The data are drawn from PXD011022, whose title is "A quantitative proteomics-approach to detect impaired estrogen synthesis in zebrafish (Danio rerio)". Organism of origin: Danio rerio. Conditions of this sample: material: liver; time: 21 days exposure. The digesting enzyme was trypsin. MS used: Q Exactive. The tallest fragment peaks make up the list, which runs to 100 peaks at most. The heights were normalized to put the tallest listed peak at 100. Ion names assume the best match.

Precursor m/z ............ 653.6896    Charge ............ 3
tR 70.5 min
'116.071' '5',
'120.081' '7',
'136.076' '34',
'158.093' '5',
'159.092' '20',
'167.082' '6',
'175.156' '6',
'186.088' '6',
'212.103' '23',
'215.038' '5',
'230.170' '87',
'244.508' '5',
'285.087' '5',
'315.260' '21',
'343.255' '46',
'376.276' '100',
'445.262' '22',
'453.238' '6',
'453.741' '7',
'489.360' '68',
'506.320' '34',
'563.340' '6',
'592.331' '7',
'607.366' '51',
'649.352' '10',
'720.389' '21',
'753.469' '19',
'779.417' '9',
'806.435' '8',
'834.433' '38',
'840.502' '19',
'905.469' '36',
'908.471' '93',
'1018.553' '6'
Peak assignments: y1 at 376.276; b5 at 908.471; tag ion at 230.170; y2 at 489.360; b3 at 607.366; b1 at 343.255; b2 at 506.320; immonium Y at 136.076; internal PN at 212.103; a1 at 315.260; immonium W at 159.092; y5 at 840.502; y4 at 753.469
Sequence: [TMT6plex]-LYTWDPNSTYIK[TMT6plex], probability 0.99
Modified residues: a TMT 6/10/11-plex tag on the N-terminus and a TMT 6/10/11-plex tag on K12
Mass error: -4.4 ppm
Cleavages seen: 8 of 11
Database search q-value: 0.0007
Protein: Cytoplasmic aconitate hydratase (aco1, F1QM42)
Residues: 633-644
Organism: Danio rerio
Order not shown by the fragments: W4-D5, P6-N7, T9-Y10